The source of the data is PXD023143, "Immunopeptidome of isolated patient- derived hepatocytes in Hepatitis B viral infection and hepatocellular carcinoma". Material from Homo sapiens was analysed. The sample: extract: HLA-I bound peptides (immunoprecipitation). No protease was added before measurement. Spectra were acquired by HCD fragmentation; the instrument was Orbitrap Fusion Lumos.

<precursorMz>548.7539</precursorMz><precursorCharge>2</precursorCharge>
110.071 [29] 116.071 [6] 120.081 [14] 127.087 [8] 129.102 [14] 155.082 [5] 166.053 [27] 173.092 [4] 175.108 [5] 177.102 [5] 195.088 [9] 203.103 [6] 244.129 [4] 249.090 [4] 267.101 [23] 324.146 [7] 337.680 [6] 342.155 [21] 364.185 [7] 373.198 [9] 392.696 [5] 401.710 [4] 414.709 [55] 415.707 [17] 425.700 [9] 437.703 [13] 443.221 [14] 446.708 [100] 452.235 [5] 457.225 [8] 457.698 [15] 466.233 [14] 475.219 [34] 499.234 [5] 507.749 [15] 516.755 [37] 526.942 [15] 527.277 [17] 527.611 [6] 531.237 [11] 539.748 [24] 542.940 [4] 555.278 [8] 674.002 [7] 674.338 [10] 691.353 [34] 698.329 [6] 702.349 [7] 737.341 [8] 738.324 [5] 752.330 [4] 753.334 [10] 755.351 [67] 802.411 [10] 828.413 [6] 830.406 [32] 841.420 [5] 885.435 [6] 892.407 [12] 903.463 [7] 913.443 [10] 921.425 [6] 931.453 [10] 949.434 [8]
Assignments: H immonium at 110.071, F immonium at 120.081, y1 at 166.053, a2 at 177.102, internal-GH at 195.088, y2-CH4SO at 203.103, y2-H2O at 249.090, y2 at 267.101, b3-H2O at 324.146, b3 at 342.155, y7-CH4SO(2+) at 414.709, b7(2+) at 415.707, y7-H2O(2+) at 437.703, y8-CH4SO(2+) at 443.221, y7(2+) at 446.708, b8-H2O(2+) at 457.225, b8(2+) at 466.233, y8(2+) at 475.219, prec-CH4SO(2+) at 516.755, prec-H2O(2+) at 539.748, b5 at 555.278, y6-CH4SO at 691.353, y5 at 698.329, b6 at 702.349, y6-H2O at 737.341, y6-NH3 at 738.324, y6 at 755.351, a7 at 802.411, y7-CH4SO at 828.413, b7 at 830.406, y8-CH4SO at 885.435, y7 at 892.407, a8 at 903.463, b8-H2O at 913.443, b8 at 931.453, y8 at 949.434
Possible peptides: {"FGHGRFQTM[Oxidation]": 0.99}
PTMs: oxidation on M9 | Elemental formula: C48H69N15O13S | Mass error: +1.1 ppm | Backbone bonds with an ion: 8 of 8 | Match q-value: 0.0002 | Protein match: Large ribosomal subunit protein uL3 (RPL3, P39023) | Measured neutral mass: 1095.493 Da | Order not shown by the fragments: none